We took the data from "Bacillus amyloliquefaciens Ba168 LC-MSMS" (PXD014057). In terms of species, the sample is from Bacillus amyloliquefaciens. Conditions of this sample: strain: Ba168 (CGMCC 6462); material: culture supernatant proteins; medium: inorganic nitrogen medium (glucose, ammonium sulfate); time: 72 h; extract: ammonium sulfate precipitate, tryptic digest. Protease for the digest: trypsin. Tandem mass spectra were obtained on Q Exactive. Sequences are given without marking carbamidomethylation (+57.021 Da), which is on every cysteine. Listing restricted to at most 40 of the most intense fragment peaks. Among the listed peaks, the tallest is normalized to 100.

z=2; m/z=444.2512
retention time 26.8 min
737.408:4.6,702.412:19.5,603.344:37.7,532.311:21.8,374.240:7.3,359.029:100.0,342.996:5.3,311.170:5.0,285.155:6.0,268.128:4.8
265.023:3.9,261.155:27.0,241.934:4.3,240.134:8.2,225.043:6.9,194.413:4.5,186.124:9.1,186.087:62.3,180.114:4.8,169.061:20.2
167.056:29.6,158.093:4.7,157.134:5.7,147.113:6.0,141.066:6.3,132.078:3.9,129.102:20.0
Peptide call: ANVASALGGK (99%)
Mods: none
Precursor mass error: +0.7 ppm
Explained intensity: 56%
Residues whose order the peaks leave open: A1-N2, S5-A6
Peak assignments: 129.102: y1-H2O; 147.113: y1; 158.093: a2; 169.061: b2-NH3; 186.087: b2; 186.124: y2-H2O; 261.155: y3; 268.128: b3-NH3; 285.155: b3; 374.240: y4; 532.311: y6; 603.344: y7; 702.412: y8